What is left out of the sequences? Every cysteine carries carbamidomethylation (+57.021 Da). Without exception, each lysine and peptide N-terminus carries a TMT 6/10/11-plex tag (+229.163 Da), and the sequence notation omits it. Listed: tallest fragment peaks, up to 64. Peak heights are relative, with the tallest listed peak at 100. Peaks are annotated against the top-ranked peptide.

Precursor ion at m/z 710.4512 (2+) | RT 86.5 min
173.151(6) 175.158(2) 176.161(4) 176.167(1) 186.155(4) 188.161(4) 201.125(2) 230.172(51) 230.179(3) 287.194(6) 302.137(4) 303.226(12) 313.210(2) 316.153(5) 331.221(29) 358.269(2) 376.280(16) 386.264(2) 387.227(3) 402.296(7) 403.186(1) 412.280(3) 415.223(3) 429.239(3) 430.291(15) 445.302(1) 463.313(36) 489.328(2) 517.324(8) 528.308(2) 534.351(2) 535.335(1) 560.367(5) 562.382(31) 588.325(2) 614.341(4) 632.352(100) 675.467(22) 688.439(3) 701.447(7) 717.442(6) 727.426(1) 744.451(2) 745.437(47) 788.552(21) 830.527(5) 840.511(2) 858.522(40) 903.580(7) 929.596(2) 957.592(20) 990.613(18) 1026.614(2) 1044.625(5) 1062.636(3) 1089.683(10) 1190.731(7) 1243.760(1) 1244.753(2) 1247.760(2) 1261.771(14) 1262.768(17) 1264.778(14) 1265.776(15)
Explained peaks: y1 +K (376.280); y2 +S (463.313); y3 +V (562.382); y4 +I (675.467); y5 +I (788.552); y6 +D (903.580); y7 +S (990.613); y8 +V (1089.683); b1 +T (331.221); b2 +V (430.291); b3 +S (517.324); b4 +D (632.352); b5 +I (745.437); b6 +I (858.522); b7 +V (957.592); b8 +S (1044.625); y1-H2O (358.269); y2-H2O (445.302); y5-NH3²⁺ (386.264); b2-H2O (412.280); b4-H2O (614.341); b5-H2O (727.426); b6-H2O (840.511); b8-H2O (1026.614); a1 (303.226); a2 (402.296); a3 (489.328); a5 (717.442); a6 (830.527); a7 (929.596); precursor-H2O²⁺ (701.447); int(VSD) (302.137); int(SDI) (316.153); int(VSDI) (415.223); int(SDII) (429.239); intact tag (230.172)
Leading candidate: TVSDIIVSK
Match confidence: 99%
Close rivals: none found
PTMs: only the fixed ones; Calculated monoisotopic mass: 1418.8750 Da; Mass error: +9.0 ppm; Backbone bonds with an ion: 8 of 8; Neutral mass: 1418.888 Da

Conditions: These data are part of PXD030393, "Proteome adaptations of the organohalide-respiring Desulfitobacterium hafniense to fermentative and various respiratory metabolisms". Sample source (organism): Desulfitobacterium hafniense DCB-2. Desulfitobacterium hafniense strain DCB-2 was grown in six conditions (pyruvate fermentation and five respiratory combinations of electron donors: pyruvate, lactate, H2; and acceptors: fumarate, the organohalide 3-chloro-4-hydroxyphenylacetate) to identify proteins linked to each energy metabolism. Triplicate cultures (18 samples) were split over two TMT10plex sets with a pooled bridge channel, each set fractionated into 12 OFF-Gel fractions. Sample conditions: strain: DCB-2; material: cells; extract: OFF-Gel peptide fraction; fraction: 06. Protease: trypsin. MS/MS on Orbitrap Fusion Lumos, fragmentation by HCD.